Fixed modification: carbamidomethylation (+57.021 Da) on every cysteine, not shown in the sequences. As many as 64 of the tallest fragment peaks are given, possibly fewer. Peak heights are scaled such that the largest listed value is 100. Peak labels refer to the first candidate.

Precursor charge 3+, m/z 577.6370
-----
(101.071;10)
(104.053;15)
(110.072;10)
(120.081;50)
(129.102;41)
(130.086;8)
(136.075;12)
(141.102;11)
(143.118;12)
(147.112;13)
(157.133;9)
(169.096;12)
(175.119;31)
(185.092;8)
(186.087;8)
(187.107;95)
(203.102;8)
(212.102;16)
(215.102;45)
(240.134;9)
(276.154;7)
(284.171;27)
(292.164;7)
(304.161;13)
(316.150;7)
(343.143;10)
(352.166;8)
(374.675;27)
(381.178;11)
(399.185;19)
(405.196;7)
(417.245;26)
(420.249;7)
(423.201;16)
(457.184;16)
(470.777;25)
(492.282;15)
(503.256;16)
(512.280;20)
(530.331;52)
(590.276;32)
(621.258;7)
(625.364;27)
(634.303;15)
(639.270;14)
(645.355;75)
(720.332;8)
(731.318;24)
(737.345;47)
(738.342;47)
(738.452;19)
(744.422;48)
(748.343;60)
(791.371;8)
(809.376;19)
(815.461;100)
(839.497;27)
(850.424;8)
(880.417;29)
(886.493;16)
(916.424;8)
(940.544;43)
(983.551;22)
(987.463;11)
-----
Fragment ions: 104.053 [Imm-M], 136.075 [Imm-Y], 141.102 [int. PA-CO], 169.096 [int. PA], 175.119 [y1+], 187.107 [int. VD-CO], 212.102 [int. PN], 215.102 [int. VD], 240.134 [int. PAA], 292.164 [b2+], 304.161 [y2+], 343.143 [int. PNM], 374.675 [b6++], 417.245 [y3+], 423.201 [b7++], 457.184 [int. PNMN], 492.282 [y9++], 503.256 [b4+], 530.331 [y4+], 634.303 [b5+], 645.355 [y5+], 731.318 [b6-NH3+], 744.422 [y6+], 748.343 [b6+], 815.461 [y7+], 886.493 [y8+], 916.424 [b8+], 983.551 [y9+], 987.463 [b9+]
Rank 1: KYPNMNPAAVDLIER 0.99
Molecular formula: C76H123N21O23S | Share of listed intensity explained: 56% | Bonds covered: 12 of 14 | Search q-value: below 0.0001 | From protein: Mitogen-activated protein kinase (AXG93_4773s1190, A0A176WLN0) | Residues: 292-306 | Organism: Marchantia polymorpha | Measured neutral mass: 1729.889 Da | Order not fixed by the main ion series: K1-Y2, P3-N4
Looks chimeric with: ETAHEAVAAIFGQEEK, charge 3, m/z 577.29; its peaks: 147.112 [y1+], 276.154 [y2+], 405.196 [y3+], 590.276 [y5+], 639.270 [b6+], 737.345 [y6+], 738.342 [b7+], 809.376 [b8+], 850.424 [y7+], 880.417 [b9+]

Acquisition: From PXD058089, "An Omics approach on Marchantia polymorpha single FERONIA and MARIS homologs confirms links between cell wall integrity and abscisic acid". The biological source of the sample is Marchantia polymorpha. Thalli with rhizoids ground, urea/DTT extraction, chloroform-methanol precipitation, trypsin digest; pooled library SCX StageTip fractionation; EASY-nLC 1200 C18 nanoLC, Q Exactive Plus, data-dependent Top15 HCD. The sample: run type: fraction series; material: thallus with rhizoids; pooled conditions: Tak-1, Tak-2, Mpfer-1, Mpmri-1; extract: strong cation exchange fractionation; fraction: SCX fraction 8. Proteins were subjected to digestion with trypsin. Instrument = Q Exactive Plus; fragmentation = HCD.